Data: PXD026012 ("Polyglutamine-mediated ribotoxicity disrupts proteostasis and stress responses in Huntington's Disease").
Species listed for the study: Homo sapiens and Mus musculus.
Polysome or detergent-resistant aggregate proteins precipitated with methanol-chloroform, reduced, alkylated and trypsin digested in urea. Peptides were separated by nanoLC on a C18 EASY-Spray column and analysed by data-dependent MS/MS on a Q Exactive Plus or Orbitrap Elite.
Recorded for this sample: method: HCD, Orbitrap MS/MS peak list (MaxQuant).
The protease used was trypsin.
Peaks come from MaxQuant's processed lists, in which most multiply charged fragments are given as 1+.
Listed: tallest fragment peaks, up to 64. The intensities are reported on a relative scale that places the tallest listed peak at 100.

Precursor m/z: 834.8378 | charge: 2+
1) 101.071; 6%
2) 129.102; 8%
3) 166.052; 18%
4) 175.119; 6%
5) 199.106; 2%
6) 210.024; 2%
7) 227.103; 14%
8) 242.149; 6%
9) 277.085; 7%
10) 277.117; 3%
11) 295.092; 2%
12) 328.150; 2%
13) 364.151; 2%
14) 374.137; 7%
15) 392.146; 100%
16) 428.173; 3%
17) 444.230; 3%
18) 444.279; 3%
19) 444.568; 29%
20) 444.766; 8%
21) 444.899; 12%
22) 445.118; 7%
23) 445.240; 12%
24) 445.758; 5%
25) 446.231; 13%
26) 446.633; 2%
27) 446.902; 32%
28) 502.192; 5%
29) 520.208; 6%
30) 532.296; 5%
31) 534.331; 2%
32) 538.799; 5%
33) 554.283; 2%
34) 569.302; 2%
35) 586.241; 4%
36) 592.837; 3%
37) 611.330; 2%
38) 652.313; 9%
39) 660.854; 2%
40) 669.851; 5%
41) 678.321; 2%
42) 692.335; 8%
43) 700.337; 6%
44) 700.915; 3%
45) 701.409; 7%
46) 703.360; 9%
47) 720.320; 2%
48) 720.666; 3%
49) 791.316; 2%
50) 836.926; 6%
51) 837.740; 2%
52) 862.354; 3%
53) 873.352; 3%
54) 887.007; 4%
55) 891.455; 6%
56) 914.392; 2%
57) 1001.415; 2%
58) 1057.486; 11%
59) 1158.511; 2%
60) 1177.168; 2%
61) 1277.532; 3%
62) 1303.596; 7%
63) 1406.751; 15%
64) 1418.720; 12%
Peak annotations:
166.052: y1+
295.092: y2+
392.146: y3+
520.208: y4+
277.117: b2+
364.151: b3+
791.316: b7+
862.354: b8+
1277.532: b12+
277.085: y2-H2O+
328.150: y3-CH4SO+
374.137: y3-H2O+
502.192: y4-H2O+
428.173: internal-PDSQ
586.241: internal-PDSQAS
101.071: immonium Q
First choice: FESPDSQASAEQPEM(+15.99) 99%
PTMs: oxidation on M15
Chemical formula: C68H101N17O30S
Calculated monoisotopic mass: 1667.6621 Da
Mass error: -0.6 ppm
Cleavages seen: 8 of 14
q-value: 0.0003
Taxon: Mus musculus
Neutral mass: 1667.661 Da